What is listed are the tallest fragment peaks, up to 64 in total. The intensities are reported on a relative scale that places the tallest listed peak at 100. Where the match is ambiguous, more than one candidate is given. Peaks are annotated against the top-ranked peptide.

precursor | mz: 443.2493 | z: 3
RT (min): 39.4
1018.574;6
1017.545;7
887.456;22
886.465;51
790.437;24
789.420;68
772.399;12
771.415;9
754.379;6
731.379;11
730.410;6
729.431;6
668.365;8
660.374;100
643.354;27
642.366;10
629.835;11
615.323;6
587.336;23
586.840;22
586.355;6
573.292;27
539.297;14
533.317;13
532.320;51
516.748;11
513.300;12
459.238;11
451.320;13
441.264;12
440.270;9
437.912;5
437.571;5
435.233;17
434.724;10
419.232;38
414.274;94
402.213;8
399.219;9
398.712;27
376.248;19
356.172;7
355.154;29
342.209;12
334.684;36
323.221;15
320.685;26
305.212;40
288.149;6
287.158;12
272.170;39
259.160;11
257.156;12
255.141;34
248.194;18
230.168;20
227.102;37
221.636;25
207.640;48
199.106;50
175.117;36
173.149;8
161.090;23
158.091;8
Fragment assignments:
y1 +R: 175.117
y2 +P: 272.170
y3 +F: 419.232
y4 +I: 532.320
y5 +Q: 660.374
y6 +E: 789.420
y7 +P: 886.465
b1++ +[+304.2071]-H: 221.636
b3 +PE: 668.365
b3++: 334.684
b4++ +Q: 398.712
y1-NH3: 158.091
y2-NH3: 255.141
y3-NH3: 402.213
y5-NH3: 643.354
y6-H2O: 771.415
y6-NH3: 772.399
y7-H2O++: 434.724
y7-NH3++: 435.233
a1: 414.274
p-NH3+++: 437.571
internal-PE-CO: 199.106
internal-PE: 227.102
intact tag: 305.212
ID: [+304.2071]-HPEQIFPR
Assignment confidence: very high, 99%
Mods: a TMTpro tag on the N-terminus
Calculated mass: 1326.7369 Da
Matched intensity: 59%
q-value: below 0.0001
Species: Homo sapiens
Order not fixed by the main ion series: none

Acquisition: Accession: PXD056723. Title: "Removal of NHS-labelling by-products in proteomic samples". Organisms in this study: Homo sapiens and Bos taurus. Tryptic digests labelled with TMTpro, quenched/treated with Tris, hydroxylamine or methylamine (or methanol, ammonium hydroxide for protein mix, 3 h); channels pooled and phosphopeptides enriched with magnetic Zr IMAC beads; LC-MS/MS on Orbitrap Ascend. Sample conditions: strain: Expi293; material: cell line tryptic peptides; treatment: Tris quench. enzyme=trypsin. Mass spectrometer: Orbitrap Ascend. Fragmentation method: HCD.